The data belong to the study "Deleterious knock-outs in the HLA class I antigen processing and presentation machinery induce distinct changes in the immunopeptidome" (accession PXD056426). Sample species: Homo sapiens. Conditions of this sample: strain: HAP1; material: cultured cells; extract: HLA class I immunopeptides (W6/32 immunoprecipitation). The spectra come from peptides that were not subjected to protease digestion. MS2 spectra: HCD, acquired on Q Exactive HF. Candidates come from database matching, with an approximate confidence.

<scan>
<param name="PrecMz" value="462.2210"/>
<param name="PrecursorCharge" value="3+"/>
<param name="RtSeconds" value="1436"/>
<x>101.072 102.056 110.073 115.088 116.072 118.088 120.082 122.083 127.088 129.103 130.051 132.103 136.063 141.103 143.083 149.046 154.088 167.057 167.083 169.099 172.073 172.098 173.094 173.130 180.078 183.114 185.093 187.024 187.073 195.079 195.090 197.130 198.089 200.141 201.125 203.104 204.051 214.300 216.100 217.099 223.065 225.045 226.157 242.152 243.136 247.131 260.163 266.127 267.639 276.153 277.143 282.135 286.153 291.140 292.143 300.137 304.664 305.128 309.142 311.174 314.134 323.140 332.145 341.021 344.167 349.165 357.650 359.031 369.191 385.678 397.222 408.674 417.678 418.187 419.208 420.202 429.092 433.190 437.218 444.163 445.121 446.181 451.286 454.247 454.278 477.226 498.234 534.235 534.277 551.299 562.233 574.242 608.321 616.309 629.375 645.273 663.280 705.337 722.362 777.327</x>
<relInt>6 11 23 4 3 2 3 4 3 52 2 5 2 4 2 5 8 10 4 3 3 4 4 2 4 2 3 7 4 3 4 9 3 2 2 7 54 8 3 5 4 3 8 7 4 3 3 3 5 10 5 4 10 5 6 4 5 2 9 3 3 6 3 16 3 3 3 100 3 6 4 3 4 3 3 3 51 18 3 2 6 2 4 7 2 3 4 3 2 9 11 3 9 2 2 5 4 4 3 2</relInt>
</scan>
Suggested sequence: REM[Oxidation]ETNGPGHQL
ID confidence: 99%
Modified residues: oxidation on M3; Chemical formula: C55H89N19O21S; Precursor error: +15.2 ppm; Matched intensity: 30%; Bonds covered: 10 of 11; Precursor neutral mass: 1383.641 Da
Ions assigned: 101.072 [Q immonium], 102.056 [E immonium], 110.073 [H immonium], 132.103 [y1], 217.099 [b3^2], 242.152 [y2-H2O], 243.136 [y2-NH3], 260.163 [y2], 267.639 [y5-NH3^2], 276.153 [y5^2], 286.153 [b2], 292.143 [internal PGH], 304.664 [y6^2], 323.140 [b5-H2O^2], 332.145 [b5^2], 349.165 [internal GPGH], 369.191 [b3-CH4SO], 397.222 [y3], 408.674 [b7-H2O^2], 417.678 [b7^2], 418.187 [b7^2 iso1], 420.202 [internal PGHQ], 433.190 [b3], 437.218 [y4-NH3], 454.247 [y4], 498.234 [b4-CH4SO], 534.235 [a4], 534.277 [y5-NH3], 551.299 [y5], 562.233 [b4], 608.321 [y6], 645.273 [b5-H2O], 663.280 [b5], 705.337 [y7-NH3], 722.362 [y7], 777.327 [b6]